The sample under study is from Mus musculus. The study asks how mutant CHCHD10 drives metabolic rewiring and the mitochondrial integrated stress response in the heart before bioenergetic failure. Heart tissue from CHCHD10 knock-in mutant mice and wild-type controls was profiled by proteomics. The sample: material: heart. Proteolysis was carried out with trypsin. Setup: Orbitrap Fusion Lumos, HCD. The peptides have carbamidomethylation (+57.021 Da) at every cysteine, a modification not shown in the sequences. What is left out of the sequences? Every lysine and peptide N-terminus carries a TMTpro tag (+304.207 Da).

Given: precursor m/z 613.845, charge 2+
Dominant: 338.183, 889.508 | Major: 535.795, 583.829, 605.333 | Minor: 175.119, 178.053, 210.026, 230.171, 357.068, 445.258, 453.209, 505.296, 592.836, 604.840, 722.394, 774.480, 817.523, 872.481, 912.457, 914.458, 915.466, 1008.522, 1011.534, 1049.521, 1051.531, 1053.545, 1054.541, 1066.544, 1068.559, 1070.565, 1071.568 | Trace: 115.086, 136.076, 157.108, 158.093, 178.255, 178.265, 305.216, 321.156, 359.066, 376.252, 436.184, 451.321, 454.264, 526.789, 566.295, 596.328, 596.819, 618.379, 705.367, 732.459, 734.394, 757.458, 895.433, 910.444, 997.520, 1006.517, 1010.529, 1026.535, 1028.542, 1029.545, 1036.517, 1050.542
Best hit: AELRDYR
Conf.: 98%
Modified residues: only the fixed ones
Formula: C47[13C]7H88N14[15N]2O16
Theoretical neutral mass: 1225.6740 Da
Intensity explained: 50%
Cleavages seen: 6 of 6
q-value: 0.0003
Measured neutral mass: 1225.675 Da
Annotation:
m/z 175.12: y1
m/z 338.18: y2
m/z 453.21: y3
m/z 722.39: y5
m/z 376.25: b1
m/z 505.30: b2
m/z 618.38: b3
m/z 774.48: b4
m/z 889.51: b5
m/z 445.26: b5^2
m/z 526.79: b6^2
m/z 157.11: y1-H2O
m/z 158.09: y1-NH3
m/z 321.16: y2-NH3
m/z 436.18: y3-NH3
m/z 705.37: y5-NH3
m/z 757.46: b4-NH3
m/z 872.48: b5-NH3
m/z 604.84: p-H2O^2
m/z 605.33: p-NH3^2
m/z 136.08: immonium Y
m/z 305.22: whole tag